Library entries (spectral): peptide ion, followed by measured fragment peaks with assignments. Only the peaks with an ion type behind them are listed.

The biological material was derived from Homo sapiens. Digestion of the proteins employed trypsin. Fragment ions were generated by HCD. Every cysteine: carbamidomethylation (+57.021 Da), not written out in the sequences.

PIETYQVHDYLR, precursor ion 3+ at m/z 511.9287
110.072	13	immonium H
136.076	35	immonium Y
158.093	3	y1-NH3
175.119	23	y1
183.149	100	a2
203.103	2	ET-CO internal
211.144	17	b2
213.087	9	ET-H2O internal
215.139	8	IE-CO internal
231.097	4	ET internal
237.122	12	TY-CO internal
243.134	10	IE internal
253.093	5	HD internal
265.118	5	TY internal
271.176	2	y2-NH3
288.203	6	y2
292.129	22	YQ internal
326.171	4	IET-H2O internal
340.186	7	b3
344.182	4	IET internal
352.181	12	y5++
393.177	10	TYQ internal
401.714	3	y6++
416.157	2	HDY internal
423.225	3	b4-H2O
441.235	4	b4
451.266	47	y3
456.738	5	y7-H2O++
457.233	10	y7-NH3++
529.240	3	HDYL internal
547.275	9	y8++
549.261	2	y4-NH3
566.293	37	y4
586.289	3	b5-H2O
597.799	7	y9++
653.314	8	y10-H2O++
653.816	9	y10-H2O++ 13C
662.323	4	y10++
686.327	3	y5-NH3
703.352	68	y5
802.420	38	y6
912.471	4	y7-H2O
913.456	11	y7-NH3
930.479	14	y7
1093.542	9	y8
1194.592	5	y9
Probability: 99%

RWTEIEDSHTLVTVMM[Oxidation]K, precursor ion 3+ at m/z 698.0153
110.072	25	immonium H
129.103	16	y1-H2O
130.087	9	y1-NH3
147.113	22	y1
225.098	8	SH internal
230.150	4	y2-CH4SO
294.150	17	y2
425.190	12	y3
538.282	10	y9++
549.806	3	y10-CH4SO++
568.758	3	b9-H2O++
572.795	6	y10-H2O++
573.295	14	y10-NH3++
577.768	26	b9++
581.804	31	y10++
619.287	7	b10-H2O++
625.304	13	y5
628.290	30	b10++
675.825	7	b11-H2O++
676.328	11	b11-NH3++
676.682	100	prec-CH4SO+++
684.832	12	b11++
692.013	60	prec-H2O+++
692.346	92	prec-NH3+++
724.377	16	y6
725.371	9	b12-H2O++
734.369	19	b12++
775.887	11	b13-H2O++
776.374	13	b13-NH3++
784.891	9	b13++
785.393	11	b13++ 13C
815.406	7	b6
825.423	16	b14-H2O++
834.427	7	b14++
837.462	17	y7
899.942	7	b15++
930.436	37	b7
938.513	15	y8
973.453	3	b16++
1017.472	10	b8
Probability: 98%

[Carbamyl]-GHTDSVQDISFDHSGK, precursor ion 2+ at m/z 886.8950
147.113	9	y1
204.134	13	y2
210.099	28	a2
225.098	23	HS internal
238.094	100	b2
239.113	14	HT internal
253.093	14	DH internal
291.167	47	y3
311.147	17	a3
339.141	50	b3
340.127	8	DHS internal
410.215	26	y4-H2O
428.225	85	y4
436.157	17	b4-H2O
454.168	37	b4
487.193	11	SFDH internal
523.190	29	b5-H2O
525.245	10	y5-H2O
541.200	34	b5
543.251	28	y5
622.259	27	b6-H2O
690.323	24	y6
759.341	18	y7-H2O
777.352	49	y7
827.881	12	y15-H2O++
878.385	12	prec-NH3++
883.353	26	b8
890.437	39	y8
1005.465	25	y9
1116.500	26	y10-NH3
1133.521	20	y10
1319.621	25	y12
1434.650	24	y13
1535.697	18	y14
Probability: 99%

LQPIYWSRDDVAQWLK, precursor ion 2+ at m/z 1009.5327
101.071	7	immonium Q
129.103	10	y1-H2O
130.087	9	y1-NH3
136.076	6	immonium Y
147.113	16	y1
159.092	27	immonium W
183.149	17	PI-CO internal
211.144	4	PI internal
225.124	12	b2-NH3
242.150	39	b2
260.197	17	y2
339.203	3	b3
374.208	3	PIY internal
446.276	19	y3
574.336	4	y4
645.373	7	y5
744.440	15	y6
859.468	6	y7
879.934	9	b14++
888.958	100	y14++
1000.523	8	prec-H2O++
1001.015	11	prec-NH3++
1159.586	7	b9
1217.626	7	y10
1274.618	12	b10
1373.679	6	b11
1403.707	6	y11
1444.723	8	b12
1566.771	8	y12
1567.773	10	y12 13C
1572.780	23	b13
1758.865	9	b14
1776.907	20	y14
Probability: 99%